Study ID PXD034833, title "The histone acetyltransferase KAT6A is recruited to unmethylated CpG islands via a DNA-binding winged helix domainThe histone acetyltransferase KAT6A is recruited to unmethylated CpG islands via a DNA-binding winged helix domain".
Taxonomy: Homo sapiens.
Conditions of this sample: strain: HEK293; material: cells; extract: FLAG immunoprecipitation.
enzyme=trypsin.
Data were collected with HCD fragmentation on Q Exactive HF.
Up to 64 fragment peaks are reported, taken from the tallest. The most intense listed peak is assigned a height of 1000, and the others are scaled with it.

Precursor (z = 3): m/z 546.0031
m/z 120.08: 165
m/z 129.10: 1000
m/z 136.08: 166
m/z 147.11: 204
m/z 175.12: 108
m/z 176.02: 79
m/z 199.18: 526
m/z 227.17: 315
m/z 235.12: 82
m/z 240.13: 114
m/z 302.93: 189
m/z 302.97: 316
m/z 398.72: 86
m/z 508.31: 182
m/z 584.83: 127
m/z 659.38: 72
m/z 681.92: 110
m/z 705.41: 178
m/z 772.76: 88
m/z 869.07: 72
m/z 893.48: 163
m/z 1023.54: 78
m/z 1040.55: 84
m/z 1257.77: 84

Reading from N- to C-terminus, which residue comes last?
K (lysine).

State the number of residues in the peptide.
14 residues.

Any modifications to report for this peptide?
No reportable modification.

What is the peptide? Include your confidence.
ILLKKFPHLAEAQK
Match probability: 0.99

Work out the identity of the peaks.
120.08 -> imm F; 129.10 -> y1-H2O; 147.11 -> y1; 199.18 -> a2; 227.17 -> b2; 235.12 -> int(PH); 398.72 -> y7^2+; 508.31 -> y13^3+; 584.83 -> y10^2+; 659.38 -> y6; 705.41 -> y12^2+; 893.48 -> y8; 1023.54 -> y9-NH3; 1040.55 -> y9